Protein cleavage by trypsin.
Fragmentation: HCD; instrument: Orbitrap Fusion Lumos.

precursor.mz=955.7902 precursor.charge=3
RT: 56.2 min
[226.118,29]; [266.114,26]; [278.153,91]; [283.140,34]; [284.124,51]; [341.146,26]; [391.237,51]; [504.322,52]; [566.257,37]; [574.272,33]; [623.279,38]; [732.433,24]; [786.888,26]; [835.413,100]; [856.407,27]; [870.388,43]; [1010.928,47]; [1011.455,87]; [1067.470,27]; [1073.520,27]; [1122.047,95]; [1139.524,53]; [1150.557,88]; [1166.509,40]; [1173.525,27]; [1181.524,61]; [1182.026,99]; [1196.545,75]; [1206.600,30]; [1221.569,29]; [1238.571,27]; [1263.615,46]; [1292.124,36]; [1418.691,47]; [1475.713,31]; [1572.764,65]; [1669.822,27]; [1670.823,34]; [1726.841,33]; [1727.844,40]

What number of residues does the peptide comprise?
28 amino acid residues.

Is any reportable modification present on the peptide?
None.

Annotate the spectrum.
278.153 [y2 +MK], 391.237 [y3 +I], 504.322 [y4 +I], 732.433 [y6 +LD], 1418.691 [y12], 1475.713 [y13 +G], 1572.764 [y14 +P], 786.888 [y14++], 1669.822 [y15 +P], 835.413 [y15++], 1726.841 [y16 +G], 1073.520 [y20++], 1122.047 [y21++ +P], 1150.557 [y22++ +G], 284.124 [b3 +GPE], 341.146 [b4 +G], 566.257 [b6 +PQ], 623.279 [b7 +G], 1139.524 [b12], 1196.545 [b13 +G], 1010.928 [b21++], 1067.470 [b22++ +I], 1181.524 [b24++ +LD], 266.114 [b3-H2O], 226.118 [int(PQ)], 283.140 [int(GPQ)], 574.272 [int(PPGHQG)], 1182.026 [b24++ M+1], 1670.823 [y15 M+1], 1727.844 [y16 M+1]

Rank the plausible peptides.
* GPEGPQGPPGHQGPPGPDECEILDIIMK, probability 98%

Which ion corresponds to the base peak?
m/z 835.413 is identified as y15++, representing the last 15 residues (PPGPDECEILDIIMK), charge 2+.

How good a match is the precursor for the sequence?
The theoretical m/z is 955.7897, which gives an error of +0.5 ppm.

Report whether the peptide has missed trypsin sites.
No missed cleavages.

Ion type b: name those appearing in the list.
b3, b4, b6, b7, b12, b13, b21, b22 and b24.